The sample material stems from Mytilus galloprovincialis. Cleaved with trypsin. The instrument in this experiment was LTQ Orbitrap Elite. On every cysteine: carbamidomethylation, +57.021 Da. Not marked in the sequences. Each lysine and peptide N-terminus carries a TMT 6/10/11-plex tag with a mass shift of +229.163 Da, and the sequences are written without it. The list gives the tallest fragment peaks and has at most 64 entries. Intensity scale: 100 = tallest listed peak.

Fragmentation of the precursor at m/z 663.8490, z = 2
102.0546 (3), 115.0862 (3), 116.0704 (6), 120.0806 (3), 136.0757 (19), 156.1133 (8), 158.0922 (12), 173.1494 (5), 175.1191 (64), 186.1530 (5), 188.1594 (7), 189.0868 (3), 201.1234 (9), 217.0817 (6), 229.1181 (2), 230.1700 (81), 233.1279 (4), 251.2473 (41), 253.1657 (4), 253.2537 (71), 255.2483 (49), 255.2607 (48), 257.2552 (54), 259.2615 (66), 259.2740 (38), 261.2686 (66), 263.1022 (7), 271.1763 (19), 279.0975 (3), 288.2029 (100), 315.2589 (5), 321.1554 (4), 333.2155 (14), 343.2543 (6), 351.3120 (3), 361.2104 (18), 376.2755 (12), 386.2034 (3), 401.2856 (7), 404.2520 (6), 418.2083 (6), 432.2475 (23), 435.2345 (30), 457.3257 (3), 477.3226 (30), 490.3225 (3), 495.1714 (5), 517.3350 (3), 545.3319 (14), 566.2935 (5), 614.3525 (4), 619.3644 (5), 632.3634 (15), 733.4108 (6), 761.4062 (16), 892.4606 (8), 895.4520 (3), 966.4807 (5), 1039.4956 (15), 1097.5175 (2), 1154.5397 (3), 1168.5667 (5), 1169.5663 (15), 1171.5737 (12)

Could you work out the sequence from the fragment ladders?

The neutral mass of the precursor (m/z 663.8490, 2+) is 1325.683 Da.

y series, C-terminal residue first, counted from water plus a proton (19.018):
y1 175.1191: +156.1013 = R
y2 288.2029: +113.0838 = L/I
y4 566.2935: +278.0906 = maybe D + Y, or F + M, or M + M(+15.99); order not shown
y ion 895.4520: +329.1585 = an unread stretch
y ion 966.4807: +71.0287 = A
Gap from the last y ion to MH+: 360.21 = M with the terminal +229.16

For the b series, read from the N-terminus and start from a proton (1.007):
b1 361.2104: +360.2031 = M with the terminal +229.16
b2 432.2475: +71.0371 = A
b3 545.3319: +113.0844 = L/I
b4 632.3634: +87.0315 = S
b5 761.4062: +129.0428 = E
b7 1039.4956: +278.0894 = maybe D + Y, or F + M, or M + M(+15.99); order not shown
MH+ minus water minus the last b ion: 269.18 = maybe L/I + R; order not shown

Combined: MALSE[gap 278.0894]LR. These steps give only the mass of each gap. Mass does not tell L from I, so L stands for either.

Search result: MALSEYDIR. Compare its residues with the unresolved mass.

278.0894 Da is YD, whose residues add up to 278.090.
The whole peptide comes to 1325.685 Da, against 1325.683 measured.

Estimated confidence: confident, 99%
Identified fragments:
m/z 175.1191: y1
m/z 288.2029: y2
m/z 566.2935: y4
m/z 895.4520: y7
m/z 966.4807: y8
m/z 361.2104: b1
m/z 432.2475: b2
m/z 545.3319: b3
m/z 632.3634: b4
m/z 761.4062: b5
m/z 1039.4956: b7
m/z 158.0922: y1-NH3
m/z 271.1763: y2-NH3
m/z 386.2034: y3-NH3
m/z 614.3525: b4-H2O
m/z 333.2155: a1
m/z 404.2520: a2
m/z 517.3350: a3
m/z 733.4108: a5
m/z 495.1714: int. SEYD
m/z 102.0546: immonium E
m/z 136.0757: immonium Y
m/z 230.1700: intact tag